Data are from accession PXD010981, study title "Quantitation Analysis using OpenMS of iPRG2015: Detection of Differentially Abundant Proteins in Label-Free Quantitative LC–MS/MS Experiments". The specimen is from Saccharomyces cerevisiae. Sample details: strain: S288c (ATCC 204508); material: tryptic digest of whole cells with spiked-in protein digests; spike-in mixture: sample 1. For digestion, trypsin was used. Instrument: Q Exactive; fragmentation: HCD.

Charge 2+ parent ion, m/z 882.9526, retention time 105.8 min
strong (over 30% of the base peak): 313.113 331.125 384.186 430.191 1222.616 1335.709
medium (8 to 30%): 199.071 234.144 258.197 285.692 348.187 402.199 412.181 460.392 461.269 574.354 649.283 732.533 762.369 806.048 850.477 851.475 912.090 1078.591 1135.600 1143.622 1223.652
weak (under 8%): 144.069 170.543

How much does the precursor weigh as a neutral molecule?
Taking the proton mass 1.00728 off the m/z and then multiplying by 2 gives 1763.891 Da.

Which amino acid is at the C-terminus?
Lysine (K).

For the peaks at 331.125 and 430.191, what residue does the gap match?
The gap amounts to 99.066; the matching residue is valine (V) at residue mass 99.068.

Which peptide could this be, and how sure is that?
{"ESNVISGDIFELINSK": "very high"}

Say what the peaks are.
234.144  y2 +SK
348.187  y3 +N
461.269  y4 +I
574.354  y5 +L
850.477  y7 +FE
1078.591  y9 +DI
1135.600  y10 +G
1222.616  y11 +S
1335.709  y12 +I
331.125  b3 +ESN
430.191  b4 +V
199.071  b2-H2O
313.113  b3-H2O
412.181  b4-H2O
402.199  a4